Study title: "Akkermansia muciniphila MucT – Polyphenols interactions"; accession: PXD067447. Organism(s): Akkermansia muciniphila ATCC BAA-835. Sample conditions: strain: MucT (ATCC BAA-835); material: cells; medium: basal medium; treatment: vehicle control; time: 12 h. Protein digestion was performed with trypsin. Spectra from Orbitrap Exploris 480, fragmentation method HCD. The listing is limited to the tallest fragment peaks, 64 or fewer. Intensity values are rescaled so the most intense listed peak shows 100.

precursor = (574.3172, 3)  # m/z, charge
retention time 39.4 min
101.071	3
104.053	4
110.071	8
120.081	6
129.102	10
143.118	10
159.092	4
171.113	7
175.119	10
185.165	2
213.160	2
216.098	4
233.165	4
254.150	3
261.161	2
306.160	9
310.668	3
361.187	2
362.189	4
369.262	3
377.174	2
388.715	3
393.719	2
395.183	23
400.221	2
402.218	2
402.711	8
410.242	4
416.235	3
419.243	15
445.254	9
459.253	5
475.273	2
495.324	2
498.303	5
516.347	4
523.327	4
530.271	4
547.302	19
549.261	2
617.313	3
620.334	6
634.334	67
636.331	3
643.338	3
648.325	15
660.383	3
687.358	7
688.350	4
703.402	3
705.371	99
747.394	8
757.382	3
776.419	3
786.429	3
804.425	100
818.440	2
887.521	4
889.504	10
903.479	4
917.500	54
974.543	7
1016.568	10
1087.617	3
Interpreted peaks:
mz,ion
175.119,y1 +R
306.160,y2 +M
419.243,y3 +L
547.302,y4 +Q
634.334,y5 +S
705.371,y6 +A
974.543,y9 +GIV
395.183,b3 +AWH
549.261,b5 +PG
648.325,b6 +V
747.394,b7 +V
402.711,b8^2 +G
917.500,b9 +I
459.253,b9^2
1016.568,b10 +V
402.218,y3-NH3
530.271,y4-NH3
617.313,y5-NH3
687.358,y6-H2O
688.350,y6-NH3
786.429,y7-H2O
393.719,y7-H2O^2
377.174,b3-H2O
643.338,b13-NH3^2
620.334,a6
889.504,a9
143.118,internal GI-CO
171.113,internal GI
185.165,internal IV-CO
213.160,internal IV
216.098,internal SQ
254.150,internal PGV
400.221,internal ASQL
410.242,internal PGVVG
523.327,internal PGVVGI
101.071,imm Q
104.053,imm M
110.071,imm H
159.092,imm W
Interpretation: AWHPGVVGIVASQLMR (99%)
Modified residues: none
Molecular formula: C78H125N23O19S
Monoisotopic mass: 1719.9243 Da
Precursor mass error: +3.2 ppm
Explained intensity: 71%
Bonds covered: 12 of 15
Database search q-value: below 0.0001
From protein: Single-stranded-DNA-specific exonuclease RecJ (Amuc_0051, B2ULA8)
Location: 370-385
Protein's organism: Akkermansia muciniphila
Measured neutral mass: 1719.930 Da
Stretches of unproven order: A1-H3, P4-G5